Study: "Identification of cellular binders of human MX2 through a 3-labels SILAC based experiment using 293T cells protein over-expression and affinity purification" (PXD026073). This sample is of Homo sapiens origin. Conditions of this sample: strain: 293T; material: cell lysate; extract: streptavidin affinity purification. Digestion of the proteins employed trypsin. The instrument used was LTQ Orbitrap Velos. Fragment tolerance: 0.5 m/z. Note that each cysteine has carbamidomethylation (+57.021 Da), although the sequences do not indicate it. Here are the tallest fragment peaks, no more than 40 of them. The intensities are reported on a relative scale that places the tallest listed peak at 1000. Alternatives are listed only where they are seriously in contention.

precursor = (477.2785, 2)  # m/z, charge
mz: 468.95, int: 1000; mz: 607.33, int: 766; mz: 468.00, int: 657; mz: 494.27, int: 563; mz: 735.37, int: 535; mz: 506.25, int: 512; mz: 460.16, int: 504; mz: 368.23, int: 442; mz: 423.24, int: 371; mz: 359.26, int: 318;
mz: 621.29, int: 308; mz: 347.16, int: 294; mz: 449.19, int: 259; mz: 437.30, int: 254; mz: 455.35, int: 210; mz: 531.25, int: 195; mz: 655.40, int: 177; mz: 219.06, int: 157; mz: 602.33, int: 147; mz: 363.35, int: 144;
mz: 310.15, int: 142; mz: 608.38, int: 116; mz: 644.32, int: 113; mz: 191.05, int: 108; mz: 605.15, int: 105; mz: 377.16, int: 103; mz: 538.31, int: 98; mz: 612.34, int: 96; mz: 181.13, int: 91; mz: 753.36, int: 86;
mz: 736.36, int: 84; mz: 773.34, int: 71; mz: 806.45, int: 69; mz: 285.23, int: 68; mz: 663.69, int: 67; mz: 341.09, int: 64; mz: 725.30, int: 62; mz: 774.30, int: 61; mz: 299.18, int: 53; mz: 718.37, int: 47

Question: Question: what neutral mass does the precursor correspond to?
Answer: M = (m/z − 1.00728) × 2 = 952.542 Da.

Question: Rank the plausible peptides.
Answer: FAQLALER[Label:13C(6)] 0.99

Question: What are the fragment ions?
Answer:
y1	181.13
a2	191.05
b2	219.06
y2	310.15
b3	347.16
y6++	368.23
y3	423.24
b4	460.16
precursor-H2O++	468.00
y4	494.27
b5	531.25
y5	607.33
y5 iso1	608.38
b6	644.32
y6-NH3	718.37
y6	735.37
y6 iso1	736.36
b7	773.34
y7	806.45

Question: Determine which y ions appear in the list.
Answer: y1, y2, y3, y4, y5, y6 and y7.

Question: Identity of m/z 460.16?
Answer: m/z 460.16: b4, the first 4 residues (FAQL), charge 1+.